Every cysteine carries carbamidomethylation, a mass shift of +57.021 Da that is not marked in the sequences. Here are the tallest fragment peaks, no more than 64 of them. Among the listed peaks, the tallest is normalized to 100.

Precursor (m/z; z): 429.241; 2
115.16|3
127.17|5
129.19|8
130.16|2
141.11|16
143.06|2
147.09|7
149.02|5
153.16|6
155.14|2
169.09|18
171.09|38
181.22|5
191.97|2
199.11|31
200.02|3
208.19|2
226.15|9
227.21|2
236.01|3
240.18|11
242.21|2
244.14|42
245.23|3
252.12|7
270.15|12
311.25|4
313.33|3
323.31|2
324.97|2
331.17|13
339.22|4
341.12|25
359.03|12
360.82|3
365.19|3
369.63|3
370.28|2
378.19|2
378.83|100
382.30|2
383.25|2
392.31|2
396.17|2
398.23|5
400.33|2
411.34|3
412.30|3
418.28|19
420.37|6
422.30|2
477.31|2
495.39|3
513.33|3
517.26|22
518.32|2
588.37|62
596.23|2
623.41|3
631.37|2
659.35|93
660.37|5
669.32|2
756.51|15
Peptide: TPAAVSSPK - very high
Modified residues: none
Formula: C37H64N10O13
Theoretical neutral mass: 856.4654 Da
Bond coverage: 8 of 8
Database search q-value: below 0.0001
Measured neutral mass: 856.467 Da
Order taken from the database: none
Matched peaks: 147.09 is y1+, 171.09 is a2+, 199.11 is b2+, 226.15 is y2-H2O+, 242.21 is a3+, 244.14 is y2+, 252.12 is b3-H2O+, 270.15 is b3+, 331.17 is y3+, 341.12 is b4+, 378.83 is y8++, 418.28 is y4+, 517.26 is y5+, 518.32 is y5+ iso1, 588.37 is y6+, 596.23 is b7-H2O+, 659.35 is y7+, 660.37 is y7+ iso1, 756.51 is y8+

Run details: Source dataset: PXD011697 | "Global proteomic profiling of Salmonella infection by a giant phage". The sample is from Salmonella phage SPN3US. Conditions of this sample: material: cells; medium: M9CA medium with glucose. Protease: trypsin. Source instrument: Orbitrap Fusion Lumos. Fragments were measured at unit resolution, so match them within 0.5 m/z.